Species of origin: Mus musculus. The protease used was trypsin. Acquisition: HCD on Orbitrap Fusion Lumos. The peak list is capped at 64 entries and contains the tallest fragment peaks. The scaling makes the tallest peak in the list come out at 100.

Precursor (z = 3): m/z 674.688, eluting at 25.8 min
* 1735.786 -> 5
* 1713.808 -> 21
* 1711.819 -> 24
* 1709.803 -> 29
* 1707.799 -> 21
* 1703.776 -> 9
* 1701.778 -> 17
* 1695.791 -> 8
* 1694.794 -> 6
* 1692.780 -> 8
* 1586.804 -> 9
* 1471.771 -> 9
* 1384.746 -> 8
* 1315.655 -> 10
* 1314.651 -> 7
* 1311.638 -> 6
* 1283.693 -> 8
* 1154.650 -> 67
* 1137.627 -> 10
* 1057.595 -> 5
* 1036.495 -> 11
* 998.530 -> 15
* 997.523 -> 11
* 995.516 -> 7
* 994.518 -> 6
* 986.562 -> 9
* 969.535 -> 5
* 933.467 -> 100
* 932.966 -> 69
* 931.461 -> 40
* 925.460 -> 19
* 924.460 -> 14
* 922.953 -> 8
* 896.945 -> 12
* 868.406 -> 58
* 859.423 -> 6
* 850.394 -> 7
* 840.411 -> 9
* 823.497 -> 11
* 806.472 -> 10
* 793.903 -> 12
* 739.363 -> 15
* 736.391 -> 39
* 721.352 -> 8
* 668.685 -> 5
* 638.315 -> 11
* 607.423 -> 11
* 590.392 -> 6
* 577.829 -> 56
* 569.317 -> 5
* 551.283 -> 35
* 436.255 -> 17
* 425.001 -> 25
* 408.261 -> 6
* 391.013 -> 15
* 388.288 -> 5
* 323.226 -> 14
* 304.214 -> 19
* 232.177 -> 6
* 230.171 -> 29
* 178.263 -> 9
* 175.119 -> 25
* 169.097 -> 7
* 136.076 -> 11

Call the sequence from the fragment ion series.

The precursor sits at m/z 674.688 with charge 3+, so the neutral mass is 2021.042 Da.

y-ion series, C-terminus onward, starting at 19.018 (water plus a proton):
y1 175.119: +156.101 = R
y2 607.423: +432.304 = K(+304.21)
y4 823.497: +216.074 = possibly D + T, or E + S
y5 986.562: +163.065 = Y
y6 1057.595: +71.033 = A
y7 1154.650: +97.055 = P
y8 1283.693: +129.043 = E
y9 1384.746: +101.053 = T
y10 1471.771: +87.025 = S
y11 1586.804: +115.033 = D
Intact peptide (MH+) less the final y ion: 435.25 = M with the terminal +304.21

From a start of one proton (1.007), the b ions read from the N-terminal end:
b1 436.255: +435.248 = M with the terminal +304.21
b2 551.283: +115.028 = D
b3 638.315: +87.032 = S
b4 739.363: +101.048 = T
b5 868.406: +129.043 = E
b7 1036.495: +168.089 = possibly A + P

Sequence with mass gaps: (tmtpro)-MDSTEPAY<gap 216.074>K(tmtpro)R.

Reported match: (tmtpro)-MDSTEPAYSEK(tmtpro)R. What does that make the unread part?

SE weighs 216.075, for the gap of 216.074.
Whole peptide: calculated 2021.038 Da, measured 2021.042.

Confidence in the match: 0.99
Fragment assignments: {"136.076": "imm. Y", "169.097": "internal-PA", "175.119": "y1", "304.214": "y2 2+", "408.261": "a1", "436.255": "b1", "551.283": "b2", "569.317": "y7-NH3 2+", "577.829": "y7 2+", "590.392": "y2-NH3", "607.423": "y2", "638.315": "b3", "668.685": "precursor-H2O 3+", "721.352": "b4-H2O", "736.391": "y10 2+", "739.363": "b4", "793.903": "y11 2+", "806.472": "y4-NH3", "823.497": "y4", "840.411": "a5", "850.394": "b5-H2O", "868.406": "b5", "969.535": "y5-NH3", "986.562": "y5", "1036.495": "b7", "1057.595": "y6", "1137.627": "y7-NH3", "1154.650": "y7", "1283.693": "y8", "1384.746": "y9", "1471.771": "y10", "1586.804": "y11"}